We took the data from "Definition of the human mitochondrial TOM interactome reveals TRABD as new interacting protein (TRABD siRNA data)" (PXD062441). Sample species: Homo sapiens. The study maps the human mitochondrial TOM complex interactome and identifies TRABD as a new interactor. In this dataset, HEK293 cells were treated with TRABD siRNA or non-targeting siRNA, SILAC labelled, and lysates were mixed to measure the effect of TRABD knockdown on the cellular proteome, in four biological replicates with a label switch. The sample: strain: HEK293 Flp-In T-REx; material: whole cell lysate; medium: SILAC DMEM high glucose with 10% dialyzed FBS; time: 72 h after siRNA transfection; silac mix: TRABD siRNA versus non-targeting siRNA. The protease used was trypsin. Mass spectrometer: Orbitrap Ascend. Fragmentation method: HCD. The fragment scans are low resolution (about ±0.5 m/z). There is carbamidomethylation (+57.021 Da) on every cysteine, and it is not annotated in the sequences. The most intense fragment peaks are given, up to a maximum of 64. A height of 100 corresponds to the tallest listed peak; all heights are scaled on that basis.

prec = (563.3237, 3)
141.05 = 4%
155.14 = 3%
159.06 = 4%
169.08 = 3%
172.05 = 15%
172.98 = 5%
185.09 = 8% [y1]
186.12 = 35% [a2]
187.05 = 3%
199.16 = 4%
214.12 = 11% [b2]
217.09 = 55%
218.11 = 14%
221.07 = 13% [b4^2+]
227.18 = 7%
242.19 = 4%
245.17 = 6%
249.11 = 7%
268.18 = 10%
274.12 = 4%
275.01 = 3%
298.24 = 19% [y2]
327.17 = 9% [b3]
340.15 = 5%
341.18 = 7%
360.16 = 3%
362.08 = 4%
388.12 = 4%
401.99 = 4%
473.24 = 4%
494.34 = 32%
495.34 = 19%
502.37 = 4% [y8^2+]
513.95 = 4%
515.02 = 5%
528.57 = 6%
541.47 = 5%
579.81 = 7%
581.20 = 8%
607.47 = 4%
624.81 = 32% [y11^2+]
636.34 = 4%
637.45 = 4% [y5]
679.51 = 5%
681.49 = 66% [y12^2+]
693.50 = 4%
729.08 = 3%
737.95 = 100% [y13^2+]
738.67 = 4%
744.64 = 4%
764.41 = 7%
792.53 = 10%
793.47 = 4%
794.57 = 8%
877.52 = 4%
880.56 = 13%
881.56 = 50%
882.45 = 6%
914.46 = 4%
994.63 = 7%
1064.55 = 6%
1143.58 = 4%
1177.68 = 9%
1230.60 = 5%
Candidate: NVIISSAAER[Label:13C(6)15N(4)]PLEIR[Label:13C(6)15N(4)] 99%
Molecular formula: C60[13C]12H126N14[15N]8O23 | Precursor error: -2.3 ppm | Bonds covered: 7 of 14 | From protein: Ribonuclease P protein subunit p30 (RPP30, P78346) | Protein positions: 184-198 | Organism: Homo sapiens | Order taken from the database: N1-V2, S5-A7, A8-R10, P11-E13